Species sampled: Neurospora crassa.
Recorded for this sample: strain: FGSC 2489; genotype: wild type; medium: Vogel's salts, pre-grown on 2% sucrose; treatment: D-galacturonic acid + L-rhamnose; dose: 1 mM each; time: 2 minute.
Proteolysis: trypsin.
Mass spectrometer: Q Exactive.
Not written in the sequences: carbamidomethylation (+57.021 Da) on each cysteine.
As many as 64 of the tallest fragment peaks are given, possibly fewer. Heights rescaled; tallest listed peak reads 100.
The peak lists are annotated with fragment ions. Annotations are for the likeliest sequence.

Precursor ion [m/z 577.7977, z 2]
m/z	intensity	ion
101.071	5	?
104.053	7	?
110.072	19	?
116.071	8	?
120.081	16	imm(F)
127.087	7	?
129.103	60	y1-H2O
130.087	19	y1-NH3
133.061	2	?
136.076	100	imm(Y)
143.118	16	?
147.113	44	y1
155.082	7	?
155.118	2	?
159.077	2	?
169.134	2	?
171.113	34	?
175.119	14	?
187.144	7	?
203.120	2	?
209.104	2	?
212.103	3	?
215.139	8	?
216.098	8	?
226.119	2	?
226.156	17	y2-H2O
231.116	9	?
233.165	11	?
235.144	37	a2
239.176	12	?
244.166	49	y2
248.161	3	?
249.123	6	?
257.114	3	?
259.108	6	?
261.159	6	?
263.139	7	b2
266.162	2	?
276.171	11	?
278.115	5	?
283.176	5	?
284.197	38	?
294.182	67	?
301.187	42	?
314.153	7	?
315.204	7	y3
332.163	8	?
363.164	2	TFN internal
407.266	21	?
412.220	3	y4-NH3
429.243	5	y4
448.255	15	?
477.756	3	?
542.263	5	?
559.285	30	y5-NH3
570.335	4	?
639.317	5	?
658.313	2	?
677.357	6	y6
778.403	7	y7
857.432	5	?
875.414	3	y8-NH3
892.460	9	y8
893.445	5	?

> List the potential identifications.
1) VYNTTFNAPK (0.99)

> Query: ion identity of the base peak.
What appears at m/z 136.076 is imm(Y), namely the immonium ion of tyrosine.